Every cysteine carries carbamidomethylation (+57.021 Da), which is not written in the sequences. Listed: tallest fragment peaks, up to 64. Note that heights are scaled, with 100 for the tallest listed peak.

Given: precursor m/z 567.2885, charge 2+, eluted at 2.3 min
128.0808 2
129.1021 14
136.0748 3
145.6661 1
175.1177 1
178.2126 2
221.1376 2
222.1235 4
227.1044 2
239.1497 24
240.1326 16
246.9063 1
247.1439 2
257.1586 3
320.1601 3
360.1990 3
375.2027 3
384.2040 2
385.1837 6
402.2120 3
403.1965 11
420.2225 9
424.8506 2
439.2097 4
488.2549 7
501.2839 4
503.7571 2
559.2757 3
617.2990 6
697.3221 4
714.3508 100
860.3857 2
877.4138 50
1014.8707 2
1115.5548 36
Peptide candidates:
  QKYPEQQGR | 0.99
Modifications: none; Chemical formula: C48H76N16O16; Explained intensity: 73%; Cleavages seen: 6 of 8; Observed mass: 1132.562 Da; Order not shown by the fragments: Q1-K2, Q7-G8
Annotation:
- 136.0748: imm(Y)
- 175.1177: y1
- 239.1497: b2-H2O
- 240.1326: b2-NH3
- 257.1586: b2
- 360.1990: y3
- 402.2120: b3-H2O
- 403.1965: b3-NH3
- 420.2225: b3
- 439.2097: y7^2
- 488.2549: y4
- 617.2990: y5
- 697.3221: y6-NH3
- 714.3508: y6
- 860.3857: y7-NH3
- 877.4138: y7

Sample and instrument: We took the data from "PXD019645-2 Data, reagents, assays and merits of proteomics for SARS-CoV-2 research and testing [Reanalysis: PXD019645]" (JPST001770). Protease for the digest: trypsin. Acquisition was done on Orbitrap Fusion Lumos.